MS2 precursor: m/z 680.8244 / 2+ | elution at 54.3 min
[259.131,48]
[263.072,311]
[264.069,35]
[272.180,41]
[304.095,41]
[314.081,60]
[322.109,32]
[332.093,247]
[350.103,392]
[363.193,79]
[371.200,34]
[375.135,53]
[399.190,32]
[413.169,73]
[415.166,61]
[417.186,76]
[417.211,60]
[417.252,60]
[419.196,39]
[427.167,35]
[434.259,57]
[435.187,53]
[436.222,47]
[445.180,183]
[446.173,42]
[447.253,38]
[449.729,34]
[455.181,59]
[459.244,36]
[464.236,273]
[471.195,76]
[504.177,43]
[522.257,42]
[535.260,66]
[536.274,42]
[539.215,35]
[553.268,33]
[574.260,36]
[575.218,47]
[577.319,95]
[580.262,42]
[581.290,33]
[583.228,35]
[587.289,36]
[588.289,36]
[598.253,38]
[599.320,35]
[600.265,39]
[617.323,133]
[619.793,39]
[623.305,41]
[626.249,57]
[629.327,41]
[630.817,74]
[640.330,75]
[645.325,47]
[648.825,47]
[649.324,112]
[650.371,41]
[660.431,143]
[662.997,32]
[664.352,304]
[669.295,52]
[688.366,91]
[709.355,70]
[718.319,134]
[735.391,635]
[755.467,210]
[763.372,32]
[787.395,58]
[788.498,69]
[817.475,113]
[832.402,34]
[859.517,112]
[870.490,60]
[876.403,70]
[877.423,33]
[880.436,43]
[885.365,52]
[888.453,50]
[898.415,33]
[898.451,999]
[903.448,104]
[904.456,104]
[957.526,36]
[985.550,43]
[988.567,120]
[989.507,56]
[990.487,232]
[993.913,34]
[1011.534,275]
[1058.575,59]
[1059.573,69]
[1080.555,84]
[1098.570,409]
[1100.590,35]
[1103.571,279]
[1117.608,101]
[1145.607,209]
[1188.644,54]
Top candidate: DM(ox)SLYASLTSEK 99%
Modifications: oxidation on M2
Error: +8.4 ppm
Intensity explained: 46%
Species: Homo sapiens
Measured neutral mass: 1359.634 Da
Order not shown by the fragments: T9-K12
Explained peaks:
* 259.131 = y2-NH3
* 263.072 = b2
* 322.109 = a3
* 332.093 = b3-H2O
* 350.103 = b3
* 399.190 = b4-CH4SO
* 445.180 = b4-H2O
* 449.729 = y8(2+)
* 464.236 = y4
* 577.319 = y5
* 598.253 = a5
* 623.305 = y11(2+)
* 626.249 = b5
* 664.352 = y6
* 735.391 = y7
* 880.436 = y8-H2O
* 898.451 = y8
* 1011.534 = y9
* 1080.555 = y10-H2O
* 1098.570 = y10

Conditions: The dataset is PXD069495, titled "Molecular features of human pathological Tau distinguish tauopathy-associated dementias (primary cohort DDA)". Sampled organism(s): Homo sapiens. Sample conditions: material: cerebral cortex; clinical group: Alzheimer disease; extract: sarkosyl-insoluble fraction. Peptides were produced with trypsin as the protease. Acquisition instrument: timsTOF Pro.